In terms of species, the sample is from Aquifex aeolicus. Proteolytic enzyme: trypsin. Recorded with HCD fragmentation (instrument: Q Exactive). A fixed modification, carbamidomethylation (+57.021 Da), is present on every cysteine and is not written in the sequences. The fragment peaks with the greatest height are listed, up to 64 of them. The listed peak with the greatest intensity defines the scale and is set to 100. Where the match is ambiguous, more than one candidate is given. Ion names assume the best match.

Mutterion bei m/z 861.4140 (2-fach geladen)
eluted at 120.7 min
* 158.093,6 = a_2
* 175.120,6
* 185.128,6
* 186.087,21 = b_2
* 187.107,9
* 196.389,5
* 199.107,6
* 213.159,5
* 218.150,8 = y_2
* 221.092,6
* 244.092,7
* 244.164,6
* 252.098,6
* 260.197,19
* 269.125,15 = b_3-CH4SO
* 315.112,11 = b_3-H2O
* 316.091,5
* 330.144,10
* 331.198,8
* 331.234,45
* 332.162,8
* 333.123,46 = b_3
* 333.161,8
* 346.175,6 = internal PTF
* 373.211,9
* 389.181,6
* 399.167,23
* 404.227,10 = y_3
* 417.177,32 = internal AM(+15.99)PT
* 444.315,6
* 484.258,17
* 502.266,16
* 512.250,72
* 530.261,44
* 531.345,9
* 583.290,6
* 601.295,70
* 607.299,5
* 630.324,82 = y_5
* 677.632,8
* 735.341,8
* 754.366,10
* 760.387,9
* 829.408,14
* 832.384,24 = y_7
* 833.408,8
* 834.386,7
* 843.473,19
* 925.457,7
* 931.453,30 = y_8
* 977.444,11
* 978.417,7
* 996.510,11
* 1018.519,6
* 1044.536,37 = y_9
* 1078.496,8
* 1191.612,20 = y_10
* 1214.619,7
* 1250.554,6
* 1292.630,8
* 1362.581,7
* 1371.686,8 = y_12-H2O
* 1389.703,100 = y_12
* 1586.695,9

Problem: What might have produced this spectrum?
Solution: NAM(+15.99)PTFIVSDPEWAK, secure, 99%

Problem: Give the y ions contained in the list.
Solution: y2, y3, y5, y7, y8, y9, y10 and y12.

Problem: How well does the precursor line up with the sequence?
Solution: Calculated m/z 861.4138 implies an error of +0.2 ppm.